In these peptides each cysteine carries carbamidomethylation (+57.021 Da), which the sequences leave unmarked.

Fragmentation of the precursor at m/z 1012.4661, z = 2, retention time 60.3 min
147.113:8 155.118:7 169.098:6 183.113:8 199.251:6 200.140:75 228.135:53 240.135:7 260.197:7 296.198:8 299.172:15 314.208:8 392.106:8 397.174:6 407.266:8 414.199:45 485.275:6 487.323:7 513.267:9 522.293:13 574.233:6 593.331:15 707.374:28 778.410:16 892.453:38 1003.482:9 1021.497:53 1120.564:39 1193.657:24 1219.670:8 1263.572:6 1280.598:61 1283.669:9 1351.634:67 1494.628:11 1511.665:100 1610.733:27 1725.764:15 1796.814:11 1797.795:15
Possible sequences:
1. NIADVCACVENANADFIK (very high, 99%)
PTMs: only the fixed ones
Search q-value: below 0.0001
Neutral mass: 2022.918 Da
Stretches of unproven order: N1-I2
Fragment assignments:
147.113  y1 +K
260.197  y2 +I
407.266  y3 +F
522.293  y4 +D
593.331  y5 +A
707.374  y6 +N
778.410  y7 +A
892.453  y8 +N
1021.497  y9 +E
1120.564  y10 +V
1280.598  y11 +C
1351.634  y12 +A
1511.665  y13 +C
1610.733  y14 +V
1725.764  y15 +D
228.135  b2 +NI
299.172  b3 +A
414.199  b4 +D
513.267  b5 +V
1003.482  y9-H2O
1263.572  y11-NH3
1494.628  y13-NH3
397.174  b4-NH3
200.140  a2
485.275  a5
392.106  internal CAC

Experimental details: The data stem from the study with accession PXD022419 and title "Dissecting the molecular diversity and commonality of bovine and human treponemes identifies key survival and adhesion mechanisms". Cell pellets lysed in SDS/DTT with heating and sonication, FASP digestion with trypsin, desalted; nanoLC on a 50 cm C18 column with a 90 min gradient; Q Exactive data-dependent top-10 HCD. Recorded for this sample: organism: Treponema phagedenis; material: cell pellet. Protein cleavage by trypsin. The data come from Q Exactive.